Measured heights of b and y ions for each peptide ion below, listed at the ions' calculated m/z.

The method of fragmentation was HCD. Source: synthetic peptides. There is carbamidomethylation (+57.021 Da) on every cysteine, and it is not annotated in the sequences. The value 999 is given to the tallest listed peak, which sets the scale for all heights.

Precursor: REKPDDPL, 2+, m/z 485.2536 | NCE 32
132.102 10 y1
229.155 999 y2
286.151 70 b2
313.666 120 b5^2
344.182 70 y3
371.180 260 b6^2
414.246 120 b3
419.706 170 b7^2
556.261 40 y5
626.326 340 b5
741.353 999 b6
838.405 20 b7

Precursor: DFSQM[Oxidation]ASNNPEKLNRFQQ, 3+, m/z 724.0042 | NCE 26
147.076 579 y1
263.103 410 b2
275.135 20 y2
350.135 140 b3
467.267 30 y7^2
478.193 60 b4
578.305 60 y4
580.315 260 y9^2
625.229 40 b5
637.336 140 y10^2
692.347 230 y5
694.357 150 y11^2
696.266 40 b6
737.873 579 y12^2
773.392 879 y13^2
805.432 180 y6
846.910 999 y14^2
910.939 230 y15^2
954.455 589 y16^2
1159.622 90 y9

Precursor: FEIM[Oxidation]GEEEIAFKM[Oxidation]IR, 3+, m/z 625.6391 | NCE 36
175.119 320 y1
277.118 999 b2
355.705 30 y5^2
390.202 40 b3
391.223 140 y6^2
435.238 180 y3
447.765 60 y7^2
563.333 230 y4
576.808 140 y9^2
669.840 250 y11^2
710.402 390 y5
743.357 160 y12^2
781.439 699 y6
894.523 310 y7
1023.566 150 y8
1152.608 170 y9
1338.672 120 y11

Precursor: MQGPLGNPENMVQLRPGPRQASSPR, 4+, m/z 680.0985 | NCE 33
175.119 71 y1
260.106 190 b2
272.172 24 y2
317.128 71 b3
449.746 12 y8^2
526.783 48 y10^2
598.657 71 y16^3
641.671 24 y17^3
645.331 24 y6
674.022 749 y18^3
712.036 178 y19^3
731.043 583 y20^3
768.738 166 y21^3
774.940 12 y14^2
801.089 285 y22^3
801.433 369 y7
820.096 999 y23^3
862.782 36 y24^3
897.481 59 y16^2
898.485 24 y8
1010.529 131 y18^2
1067.550 12 y19^2
1096.061 48 y20^2
1152.603 36 y21^2

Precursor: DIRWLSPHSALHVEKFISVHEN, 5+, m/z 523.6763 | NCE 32
133.061 999 y1
229.118 461 b2
286.153 538 b4^2
385.219 307 b3
386.211 307 b6^2
399.162 692 y3
487.259 154 y8^2
498.231 230 y4
503.267 154 b8^2
508.272 307 y13^3
546.783 307 b9^2
571.299 845 b4
582.301 692 b10^2
582.969 615 y15^3
585.263 692 y5
590.653 230 b15^3
601.314 384 y10^2
615.320 307 y16^3
638.844 538 b11^2
639.676 384 b16^3
684.383 461 b5
698.347 307 y6
707.373 384 b12^2
771.415 692 b6
821.428 230 b14^2
845.415 307 y7

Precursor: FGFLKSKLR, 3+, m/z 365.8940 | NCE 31
175.119 200 y1
205.097 260 b2
252.169 20 y4^2
288.203 100 y2
316.216 230 y5^2
352.166 20 b3
372.758 310 y6^2
416.298 120 y3
446.292 210 y7^2
474.803 999 y8^2
503.330 799 y4
631.425 579 y5
744.509 230 y6

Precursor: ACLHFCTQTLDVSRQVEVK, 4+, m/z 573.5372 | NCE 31
147.113 360 y1
232.075 260 b2
246.181 579 y2
315.147 20 b5^2
375.224 60 y3
395.162 50 b6^2
423.246 60 y7^2
445.686 40 b7^2
472.780 280 y8^2
482.218 180 b4
509.715 30 b8^2
530.293 420 y9^2
554.954 10 y14^3
560.239 60 b9^2
586.835 440 y10^2
602.351 10 y5
629.286 160 b5
637.359 999 y11^2
649.663 180 y16^3
687.358 140 y17^3
701.388 220 y12^2
740.702 240 y18^3
751.912 140 y13^2
789.317 170 b6
831.928 80 y14^2
845.484 60 y7
890.365 120 b7
905.462 240 y15^2
909.425 20 b15^2
944.552 80 y8
973.991 50 y16^2
1018.423 40 b8
1023.480 10 b17^2
1059.579 90 y9
1172.663 20 y10
1273.711 10 y11

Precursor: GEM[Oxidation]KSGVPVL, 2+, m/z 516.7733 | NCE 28
132.102 300 y1
187.071 80 b2
231.170 70 y2
328.223 649 y3
334.107 80 b3
353.165 40 b7^2
401.692 769 b8^2
451.226 80 b9^2
462.202 30 b4
549.234 30 b5
606.255 40 b6
699.440 60 y7
705.324 999 b7
802.376 50 b8
846.475 70 y8
901.445 310 b9

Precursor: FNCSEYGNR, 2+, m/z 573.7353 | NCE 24
175.119 40 y1
262.119 500 b2
289.162 40 y2
346.183 290 y3
422.149 210 b3
443.180 320 y7^2
500.201 230 y8^2
509.247 420 y4
638.289 270 y5
725.321 599 y6
801.287 20 b6
885.352 999 y7
999.395 130 y8

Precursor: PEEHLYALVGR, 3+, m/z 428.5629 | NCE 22
166.108 10 y3^2
175.119 10 y1
222.650 70 y4^2
227.103 50 b2
232.140 140 y2
247.106 110 b4^2
258.169 30 y5^2
303.648 300 b5^2
331.209 440 y3
339.700 80 y6^2
356.145 30 b3
385.179 490 b6^2
396.242 60 y7^2
420.698 450 b7^2
444.293 529 y4
464.772 40 y8^2
477.240 70 b8^2
493.204 539 b4
515.330 999 y5
529.293 110 y9^2
593.814 270 y10^2
606.288 440 b5
678.393 549 y6
769.352 60 b6
791.477 50 y7
840.389 170 b7
953.473 50 b8

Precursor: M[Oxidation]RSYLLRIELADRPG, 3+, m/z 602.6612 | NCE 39
173.092 999 y2
304.144 30 b2
329.193 769 y3
390.707 20 b6^2
391.176 20 b3
444.220 120 y4
468.758 50 b7^2
513.788 80 y9^2
515.257 350 y5
554.239 110 b4
570.330 240 y10^2
589.821 90 b9^2
626.872 270 y11^2
628.341 599 y6
646.363 70 b10^2
667.323 150 b5
681.882 70 b11^2
708.404 410 y12^2
739.395 190 b12^2
751.920 949 y13^2
757.384 440 y7
780.407 50 b6
870.468 330 y8